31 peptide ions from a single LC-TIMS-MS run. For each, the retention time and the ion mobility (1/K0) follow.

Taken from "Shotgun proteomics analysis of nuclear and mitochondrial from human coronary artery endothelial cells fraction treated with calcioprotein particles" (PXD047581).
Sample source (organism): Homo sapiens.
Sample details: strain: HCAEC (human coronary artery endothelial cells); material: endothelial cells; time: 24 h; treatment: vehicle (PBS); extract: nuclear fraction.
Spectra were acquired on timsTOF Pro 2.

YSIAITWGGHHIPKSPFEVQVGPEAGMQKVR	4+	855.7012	37.8	1.092
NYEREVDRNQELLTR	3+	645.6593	14.0	0.868
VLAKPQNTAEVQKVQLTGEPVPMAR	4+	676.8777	26.2	0.998
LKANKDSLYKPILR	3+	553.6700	14.3	0.893
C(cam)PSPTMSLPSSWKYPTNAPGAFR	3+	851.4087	38.3	0.957
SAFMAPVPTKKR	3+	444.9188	11.4	0.707
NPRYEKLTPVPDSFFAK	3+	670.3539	29.4	0.873
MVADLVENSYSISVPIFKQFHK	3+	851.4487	46.1	0.991
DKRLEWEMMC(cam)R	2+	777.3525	20.7	1.011
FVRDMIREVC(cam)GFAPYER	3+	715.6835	35.2	0.902
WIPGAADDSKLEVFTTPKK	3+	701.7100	31.1	0.956
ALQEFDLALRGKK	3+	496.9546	21.6	0.778
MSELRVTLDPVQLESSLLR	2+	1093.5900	48.5	1.267
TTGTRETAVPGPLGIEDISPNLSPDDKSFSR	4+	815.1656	38.4	1.016
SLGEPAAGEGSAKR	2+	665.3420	8.0	0.969
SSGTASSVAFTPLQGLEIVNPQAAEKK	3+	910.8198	43.9	1.108
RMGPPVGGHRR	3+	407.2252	6.7	0.783
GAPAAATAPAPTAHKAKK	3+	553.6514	7.0	0.831
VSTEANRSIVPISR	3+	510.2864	16.4	0.766
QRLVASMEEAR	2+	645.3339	11.7	0.969
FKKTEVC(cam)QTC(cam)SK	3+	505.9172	7.0	0.810
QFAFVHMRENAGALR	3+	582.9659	22.7	0.835
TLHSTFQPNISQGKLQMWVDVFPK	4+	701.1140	44.1	0.959
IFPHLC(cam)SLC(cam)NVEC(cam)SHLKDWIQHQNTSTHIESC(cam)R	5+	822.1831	35.9	1.020
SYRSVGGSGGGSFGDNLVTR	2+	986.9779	19.5	1.126
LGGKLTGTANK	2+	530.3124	7.6	0.873
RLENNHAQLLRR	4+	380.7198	7.8	0.731
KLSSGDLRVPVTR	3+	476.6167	15.5	0.792
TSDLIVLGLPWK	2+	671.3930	48.9	0.952
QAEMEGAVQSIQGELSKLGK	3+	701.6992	41.6	0.943
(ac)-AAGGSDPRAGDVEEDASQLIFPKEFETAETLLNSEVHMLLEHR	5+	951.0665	53.8	1.085